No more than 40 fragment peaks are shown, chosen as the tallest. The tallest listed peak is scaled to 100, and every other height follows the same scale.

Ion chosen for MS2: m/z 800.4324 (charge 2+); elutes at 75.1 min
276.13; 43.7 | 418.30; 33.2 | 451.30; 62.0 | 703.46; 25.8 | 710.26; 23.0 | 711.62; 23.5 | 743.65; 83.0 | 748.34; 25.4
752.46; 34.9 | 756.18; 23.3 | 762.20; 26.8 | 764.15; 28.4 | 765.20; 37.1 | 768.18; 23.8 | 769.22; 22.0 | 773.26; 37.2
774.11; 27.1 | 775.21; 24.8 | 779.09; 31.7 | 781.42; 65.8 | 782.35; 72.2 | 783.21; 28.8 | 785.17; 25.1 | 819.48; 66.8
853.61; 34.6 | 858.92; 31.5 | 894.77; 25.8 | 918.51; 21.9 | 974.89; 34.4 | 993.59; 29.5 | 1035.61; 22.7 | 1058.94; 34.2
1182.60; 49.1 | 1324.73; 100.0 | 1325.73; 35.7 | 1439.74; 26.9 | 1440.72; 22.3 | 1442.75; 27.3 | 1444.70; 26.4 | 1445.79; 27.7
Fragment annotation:
276.13 → y(2)
819.48 → y(7)
1035.61 → y(9)
1182.60 → y(10)
418.30 → b(1)
781.42 → b(4)
993.59 → b(6)
1324.73 → b(9)
1325.73 → b(9) 13C
First choice: (tmtpro)-IFTDLVSEDTR
Probability correct: 99%
Formula: C64[13C]7H115N15[15N]2O24
Monoisotopic mass: 1598.8476 Da
Mass error: +1.6 ppm
Matched intensity: 31%
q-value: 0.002
Taxon: Homo sapiens
Specificity: one end was not made by the enzyme

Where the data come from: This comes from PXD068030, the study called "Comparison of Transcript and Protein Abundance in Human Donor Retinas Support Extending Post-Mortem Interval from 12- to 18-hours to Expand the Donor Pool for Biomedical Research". Taxon: Homo sapiens. Recorded for this sample: material: retina (macular punch inferior to fovea); mixed in multiplex: post-mortem interval 12 h and 18 h, 7 donors; fraction: high pH fraction 24% acetonitrile. For digestion, trypsin was used. Mass spectrometer Orbitrap Eclipse, fragmentation CID. Fragment masses are of low resolution, good to about 0.5 m/z.